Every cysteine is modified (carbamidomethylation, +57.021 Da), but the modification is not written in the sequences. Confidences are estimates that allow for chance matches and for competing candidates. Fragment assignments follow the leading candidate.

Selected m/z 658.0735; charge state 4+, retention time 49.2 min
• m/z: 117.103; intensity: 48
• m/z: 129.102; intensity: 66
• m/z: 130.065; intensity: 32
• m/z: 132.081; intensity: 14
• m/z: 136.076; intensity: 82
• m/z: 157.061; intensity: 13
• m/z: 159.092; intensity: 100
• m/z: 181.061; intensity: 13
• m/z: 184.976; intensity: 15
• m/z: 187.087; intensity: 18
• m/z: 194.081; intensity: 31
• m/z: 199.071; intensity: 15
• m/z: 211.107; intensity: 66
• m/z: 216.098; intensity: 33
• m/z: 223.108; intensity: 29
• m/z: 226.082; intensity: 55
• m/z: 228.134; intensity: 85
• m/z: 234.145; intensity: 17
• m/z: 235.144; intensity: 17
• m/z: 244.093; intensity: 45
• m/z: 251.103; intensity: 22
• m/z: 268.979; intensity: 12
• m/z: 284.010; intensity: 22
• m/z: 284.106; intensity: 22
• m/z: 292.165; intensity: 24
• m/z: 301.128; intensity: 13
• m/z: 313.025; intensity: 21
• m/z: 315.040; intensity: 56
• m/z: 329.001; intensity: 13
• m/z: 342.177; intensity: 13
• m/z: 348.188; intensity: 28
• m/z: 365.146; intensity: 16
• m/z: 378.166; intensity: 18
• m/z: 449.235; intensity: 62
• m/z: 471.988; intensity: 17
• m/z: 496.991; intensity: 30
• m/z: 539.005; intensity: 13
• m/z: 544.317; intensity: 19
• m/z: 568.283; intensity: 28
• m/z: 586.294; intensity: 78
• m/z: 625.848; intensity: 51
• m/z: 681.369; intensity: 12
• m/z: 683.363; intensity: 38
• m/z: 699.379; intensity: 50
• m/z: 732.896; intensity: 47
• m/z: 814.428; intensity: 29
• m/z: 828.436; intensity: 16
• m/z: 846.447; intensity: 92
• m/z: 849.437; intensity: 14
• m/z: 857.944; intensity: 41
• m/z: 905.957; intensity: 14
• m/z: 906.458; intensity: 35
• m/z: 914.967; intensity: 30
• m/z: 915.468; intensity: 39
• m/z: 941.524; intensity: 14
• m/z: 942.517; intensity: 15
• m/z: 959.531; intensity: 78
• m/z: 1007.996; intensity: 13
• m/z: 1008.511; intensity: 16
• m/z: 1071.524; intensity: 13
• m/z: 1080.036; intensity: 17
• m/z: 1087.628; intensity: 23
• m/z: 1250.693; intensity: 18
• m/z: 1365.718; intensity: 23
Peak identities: y2 = 234.145 | y3 = 348.188 | y4 = 449.235 | y5 = 586.294 | y6 = 699.379 | y7 = 846.447 | y8 = 959.531 | y9 = 1087.628 | y9^2 = 544.317 | y10 = 1250.693 | y10^2 = 625.848 | y11 = 1365.718 | y11^2 = 683.363 | y12^2 = 732.896 | y13^2 = 814.428 | y14^2 = 857.944 | y15^2 = 914.967 | y16^2 = 1007.996 | y18^2 = 1080.036 | b2 = 228.134 | b3 = 342.177 | y1-18 = 129.102 | y5-18 = 568.283 | y6-18 = 681.369 | y7-18 = 828.436 | y8-18 = 941.524 | y14-17^2 = 849.437 | y15-18^2 = 905.957 | y15-17^2 = 906.458 | y18-17^2 = 1071.524 | b2-17 = 211.107 | internal TN = 216.098 | internal SY-28 = 223.108 | internal NE-18 = 226.082 | internal NE = 244.093 | internal SY = 251.103 | internal YK = 292.165 | internal WN = 301.128 | internal NSY = 365.146 | internal YVD = 378.166 | Y immonium = 136.076 | W immonium = 159.092 | y15^2+i = 915.468
Interpretation: VQNEGSWNSYVDYKIFLHTNSK - 0.99
Chemical formula: C119H173N31O37 | Theoretical neutral mass: 2628.2609 Da | Precursor mass error: +1.5 ppm | Bond coverage: 18 of 21 | Protein: Sorting nexin-11 (SNX11, Q9Y5W9) | Location: 26-47 | Protein's organism: Homo sapiens | Neutral mass: 2628.265 Da | Order not fixed by the main ion series: V1-Q2, G5-S6, S21-K22

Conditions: The origin of the sample is Homo sapiens. Proteolysis was carried out with trypsin. Fragmentation by HCD.